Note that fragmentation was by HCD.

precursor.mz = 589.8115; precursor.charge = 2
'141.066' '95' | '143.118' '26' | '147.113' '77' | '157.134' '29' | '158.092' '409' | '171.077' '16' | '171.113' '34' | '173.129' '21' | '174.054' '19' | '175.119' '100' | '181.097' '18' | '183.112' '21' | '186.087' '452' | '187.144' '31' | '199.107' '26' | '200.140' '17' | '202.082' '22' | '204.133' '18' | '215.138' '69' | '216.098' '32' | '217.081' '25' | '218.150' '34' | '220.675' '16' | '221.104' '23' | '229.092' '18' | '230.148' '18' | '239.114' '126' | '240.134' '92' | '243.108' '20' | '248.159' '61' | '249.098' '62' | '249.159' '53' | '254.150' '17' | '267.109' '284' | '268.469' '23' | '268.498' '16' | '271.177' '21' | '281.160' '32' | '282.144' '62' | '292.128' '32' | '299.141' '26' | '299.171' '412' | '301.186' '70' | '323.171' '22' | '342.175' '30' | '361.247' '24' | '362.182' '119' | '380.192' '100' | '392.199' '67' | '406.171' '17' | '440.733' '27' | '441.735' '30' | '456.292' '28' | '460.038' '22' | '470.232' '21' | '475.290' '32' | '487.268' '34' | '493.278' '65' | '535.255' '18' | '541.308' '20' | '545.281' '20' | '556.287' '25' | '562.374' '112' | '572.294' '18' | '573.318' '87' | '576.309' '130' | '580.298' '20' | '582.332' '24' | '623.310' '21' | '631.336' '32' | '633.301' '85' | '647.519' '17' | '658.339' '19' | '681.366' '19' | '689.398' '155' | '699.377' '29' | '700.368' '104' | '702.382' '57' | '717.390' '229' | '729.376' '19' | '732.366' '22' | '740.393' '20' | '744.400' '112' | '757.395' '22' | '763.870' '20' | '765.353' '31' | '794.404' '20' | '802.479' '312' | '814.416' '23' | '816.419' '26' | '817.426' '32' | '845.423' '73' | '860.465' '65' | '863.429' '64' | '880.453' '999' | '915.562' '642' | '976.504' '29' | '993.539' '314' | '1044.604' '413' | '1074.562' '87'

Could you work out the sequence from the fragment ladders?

The precursor ion (m/z 589.8115, charge 2+) has a neutral mass of 1177.608 Da.

y ions, from the C-terminus, starting at water plus a proton (19.018):
y1 147.113: +128.095 = K
y2 248.159: +101.046 = T
y3 361.247: +113.088 = L/I
y4 475.290: +114.043 = N
y6 717.390: +242.100 = a gap consistent with N + Q
y7 880.453: +163.063 = Y
y8 993.539: +113.086 = L/I
Gap between the last y ion and the whole peptide (MH+): 185.08 = a gap consistent with A + N, or G + Q

b ladder, read from the N-terminal end, beginning with a proton (1.007):
b2 186.087: +185.080 = a gap consistent with A + N, or G + Q
b3 299.171: +113.084 = L/I

These singly charged ions give only part of the sequence: [185.080]LY[242.100]NLTK. I and L are not distinguished.

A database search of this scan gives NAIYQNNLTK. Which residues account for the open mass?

The gap of 185.080 is NA, calculated 185.080.
The gap of 242.100 is QN, calculated 242.102.
Calculated mass 1177.609 Da; observed 1177.608 Da.

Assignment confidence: 99%
Peak identities:
147.113,y1
248.159,y2
361.247,y3
475.290,y4
717.390,y6
880.453,y7
440.733,y7^2+
993.539,y8
186.087,b2
299.171,b3
230.148,y2-H2O
699.377,y6-H2O
700.368,y6-NH3
863.429,y7-NH3
976.504,y8-NH3
281.160,b3-H2O
282.144,b3-NH3
158.092,a2
271.177,a3
187.144,LT-CO internal
215.138,LT internal
229.092,NN internal
243.108,QN internal
292.128,YQ internal
342.175,NNL internal
406.171,YQN internal